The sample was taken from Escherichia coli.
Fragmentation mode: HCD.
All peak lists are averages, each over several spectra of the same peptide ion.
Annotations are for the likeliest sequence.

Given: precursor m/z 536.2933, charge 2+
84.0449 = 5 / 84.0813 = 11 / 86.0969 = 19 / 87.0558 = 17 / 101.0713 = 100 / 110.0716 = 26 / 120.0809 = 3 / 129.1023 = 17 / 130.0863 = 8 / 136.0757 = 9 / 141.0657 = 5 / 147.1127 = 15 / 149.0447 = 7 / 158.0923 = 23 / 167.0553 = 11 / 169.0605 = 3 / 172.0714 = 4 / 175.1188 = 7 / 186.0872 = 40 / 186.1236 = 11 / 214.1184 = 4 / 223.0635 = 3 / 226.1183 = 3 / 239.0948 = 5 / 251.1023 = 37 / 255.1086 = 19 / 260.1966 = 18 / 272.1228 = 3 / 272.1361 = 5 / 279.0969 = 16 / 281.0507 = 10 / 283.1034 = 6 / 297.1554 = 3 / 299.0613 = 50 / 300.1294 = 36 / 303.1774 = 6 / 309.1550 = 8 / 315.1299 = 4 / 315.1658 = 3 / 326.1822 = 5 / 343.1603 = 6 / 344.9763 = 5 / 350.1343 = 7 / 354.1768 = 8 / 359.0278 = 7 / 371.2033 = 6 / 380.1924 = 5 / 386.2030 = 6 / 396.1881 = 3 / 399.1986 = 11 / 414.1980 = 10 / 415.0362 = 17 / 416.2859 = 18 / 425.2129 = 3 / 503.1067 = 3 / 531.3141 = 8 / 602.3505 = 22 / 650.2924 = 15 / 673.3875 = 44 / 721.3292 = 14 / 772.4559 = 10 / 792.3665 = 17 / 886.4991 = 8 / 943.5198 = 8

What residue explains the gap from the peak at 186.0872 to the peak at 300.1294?
Subtraction gives 114.0422, which matches the residue mass of asparagine (N) (114.0429).

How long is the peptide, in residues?
11 residues long.

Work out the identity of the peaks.
y1 147.1127 | y2 260.1966 | y4 416.2859 | y5 531.3141 | y6 602.3505 | y7 673.3875 | y8 772.4559 | y9 886.4991 | y10 943.5198 | b2 186.0872 | b3 300.1294 | b4 399.1986 | y1-18 129.1023 | y1-17 130.0863 | b3-17 283.1034 | a1 101.0713 | a2 158.0923 | a3 272.1361 | a4 371.2033 | int GN 172.0714 | int NV-28 186.1236 | int NV 214.1184 | int DGV 272.1228 | int AADG 315.1299 | int ADGV 343.1603 | K-17 immonium 84.0813 | L/I immonium 86.0969 | N immonium 87.0558

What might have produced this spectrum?
(cam)-AGNVAADGVIK (confidence 99%)

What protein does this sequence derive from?
Elongation factor Ts (tsf, P0A6P1), residues 53 to 63.

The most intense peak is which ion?
m/z: 101.0713 | Ion: a1 | Description: the first residue (A), charge 1+, minus CO

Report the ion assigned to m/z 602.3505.
m/z 602.3505 corresponds to y6, i.e. the last 6 residues (ADGVIK), charge 1+.

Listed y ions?
y1, y2, y4, y5, y6, y7, y8, y9 and y10.